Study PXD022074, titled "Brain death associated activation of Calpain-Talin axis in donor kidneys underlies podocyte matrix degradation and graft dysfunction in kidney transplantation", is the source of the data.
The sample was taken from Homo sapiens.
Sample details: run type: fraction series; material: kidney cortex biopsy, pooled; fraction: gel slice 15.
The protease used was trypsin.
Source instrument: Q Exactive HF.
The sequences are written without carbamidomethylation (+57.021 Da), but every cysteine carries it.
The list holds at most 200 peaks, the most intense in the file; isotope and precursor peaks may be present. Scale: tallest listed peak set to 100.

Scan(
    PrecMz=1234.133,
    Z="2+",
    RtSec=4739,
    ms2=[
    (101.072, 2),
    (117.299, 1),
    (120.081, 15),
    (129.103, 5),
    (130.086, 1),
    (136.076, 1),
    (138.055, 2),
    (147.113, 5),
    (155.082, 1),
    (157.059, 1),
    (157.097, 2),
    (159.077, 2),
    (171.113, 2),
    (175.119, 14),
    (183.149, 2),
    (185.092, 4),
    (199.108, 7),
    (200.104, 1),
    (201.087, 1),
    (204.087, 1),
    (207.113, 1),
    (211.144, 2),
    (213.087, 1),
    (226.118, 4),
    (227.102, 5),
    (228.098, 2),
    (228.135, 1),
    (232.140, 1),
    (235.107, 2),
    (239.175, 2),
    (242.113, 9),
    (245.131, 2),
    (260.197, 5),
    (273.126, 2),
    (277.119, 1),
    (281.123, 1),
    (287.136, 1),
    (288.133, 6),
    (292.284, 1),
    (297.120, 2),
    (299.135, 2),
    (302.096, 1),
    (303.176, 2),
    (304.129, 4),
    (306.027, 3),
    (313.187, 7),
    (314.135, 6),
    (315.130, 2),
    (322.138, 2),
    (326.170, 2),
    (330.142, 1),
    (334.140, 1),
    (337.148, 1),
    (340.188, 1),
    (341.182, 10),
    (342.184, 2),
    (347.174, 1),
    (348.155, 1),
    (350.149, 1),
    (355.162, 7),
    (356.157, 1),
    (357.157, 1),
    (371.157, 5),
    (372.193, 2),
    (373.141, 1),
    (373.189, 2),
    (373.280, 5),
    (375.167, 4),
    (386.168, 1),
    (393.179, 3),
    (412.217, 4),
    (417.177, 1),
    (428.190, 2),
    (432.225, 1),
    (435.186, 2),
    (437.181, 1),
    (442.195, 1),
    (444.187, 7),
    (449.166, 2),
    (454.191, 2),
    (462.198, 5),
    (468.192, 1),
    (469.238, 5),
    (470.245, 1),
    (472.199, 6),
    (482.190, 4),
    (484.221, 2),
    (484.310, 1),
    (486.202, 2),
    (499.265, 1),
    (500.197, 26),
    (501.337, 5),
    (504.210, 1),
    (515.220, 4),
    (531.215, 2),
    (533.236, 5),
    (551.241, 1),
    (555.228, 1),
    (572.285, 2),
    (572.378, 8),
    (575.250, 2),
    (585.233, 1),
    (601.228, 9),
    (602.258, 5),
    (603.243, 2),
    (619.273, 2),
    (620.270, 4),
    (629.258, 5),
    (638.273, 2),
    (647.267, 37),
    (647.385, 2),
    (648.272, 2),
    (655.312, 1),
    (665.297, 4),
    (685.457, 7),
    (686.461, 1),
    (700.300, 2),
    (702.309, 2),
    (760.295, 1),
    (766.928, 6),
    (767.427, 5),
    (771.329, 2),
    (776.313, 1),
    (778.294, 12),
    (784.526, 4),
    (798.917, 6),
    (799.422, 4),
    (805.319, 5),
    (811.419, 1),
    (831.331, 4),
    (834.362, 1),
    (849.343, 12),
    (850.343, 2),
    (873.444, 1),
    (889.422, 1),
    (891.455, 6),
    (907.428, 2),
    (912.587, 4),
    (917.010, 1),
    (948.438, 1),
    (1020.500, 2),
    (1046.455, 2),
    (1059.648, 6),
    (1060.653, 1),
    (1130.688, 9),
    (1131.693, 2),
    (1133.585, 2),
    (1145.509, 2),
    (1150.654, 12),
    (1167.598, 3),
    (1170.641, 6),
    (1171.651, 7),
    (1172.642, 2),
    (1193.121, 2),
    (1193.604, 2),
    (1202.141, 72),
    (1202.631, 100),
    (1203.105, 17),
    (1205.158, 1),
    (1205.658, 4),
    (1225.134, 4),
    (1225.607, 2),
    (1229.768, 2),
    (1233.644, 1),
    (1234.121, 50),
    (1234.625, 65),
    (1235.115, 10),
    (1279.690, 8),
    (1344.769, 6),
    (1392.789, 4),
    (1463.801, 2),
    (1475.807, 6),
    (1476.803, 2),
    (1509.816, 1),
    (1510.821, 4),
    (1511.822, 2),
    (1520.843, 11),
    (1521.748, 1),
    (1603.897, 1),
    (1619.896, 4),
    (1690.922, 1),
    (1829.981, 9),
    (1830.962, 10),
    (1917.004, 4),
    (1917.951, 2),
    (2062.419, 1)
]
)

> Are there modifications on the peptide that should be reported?
No reportable modification.

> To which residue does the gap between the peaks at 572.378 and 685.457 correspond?
The gap equals 113.079 and corresponds to leucine or isoleucine (L/I), which has a residue mass of 113.084.

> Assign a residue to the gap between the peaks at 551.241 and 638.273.
Between the peaks lies a gap of 87.032, matching serine (S), for which the residue mass is 87.032.

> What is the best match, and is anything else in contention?
* ASFSSASPEQMDVAFQVLAQLIK, probability 99%

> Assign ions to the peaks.
147.113 = y1+; 260.197 = y2+; 373.280 = y3+; 501.337 = y4+; 572.378 = y5+; 685.457 = y6+; 784.526 = y7+; 912.587 = y8+; 1059.648 = y9+; 1130.688 = y10+; 1229.768 = y11+; 1344.769 = y12+; 1475.807 = y13+; 1603.897 = y14+; 1829.981 = y16+; 1917.004 = y17+; 159.077 = b2+; 393.179 = b4+; 551.241 = b6+; 638.273 = b7+; 129.103 = y1-H2O+; 130.086 = y1-NH3+; 484.310 = y4-NH3+; 288.133 = b3-H2O+; 375.167 = b4-H2O+; 462.198 = b5-H2O+; 533.236 = b6-H2O+; 620.270 = b7-H2O+; 1225.134 = precursor-H2O++; 1225.607 = precursor-NH3++; 1234.121 = precursor++; 304.129 = int(SFS-H2O); 313.187 = int(LAQ); 314.135 = int(SPE); 322.138 = int(SFS); 337.148 = int(PEQ-H2O); 355.162 = int(PEQ); 417.177 = int(MDVA); 442.195 = int(SPEQ); 486.202 = int(PEQM); 601.228 = int(PEQMD); 700.300 = int(PEQMDV); 101.072 = immonium Q; 120.081 = immonium F; 686.461 = y6+ isotope; 1060.653 = y9+ isotope; 1131.693 = y10+ isotope; 1234.625 = precursor++ isotope; 1476.803 = y13+ isotope

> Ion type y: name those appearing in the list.
y1, y2, y3, y4, y5, y6, y7, y8, y9, y10, y11, y12, y13, y14, y16 and y17.

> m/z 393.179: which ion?
It is b4+ at m/z 393.179: the first 4 residues (ASFS), charge 1+.

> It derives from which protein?
Kynurenine/alpha-aminoadipate aminotransferase, mitochondrial (AADAT, Q8N5Z0), residues 400 to 422.

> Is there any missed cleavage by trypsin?
Missed cleavages: none.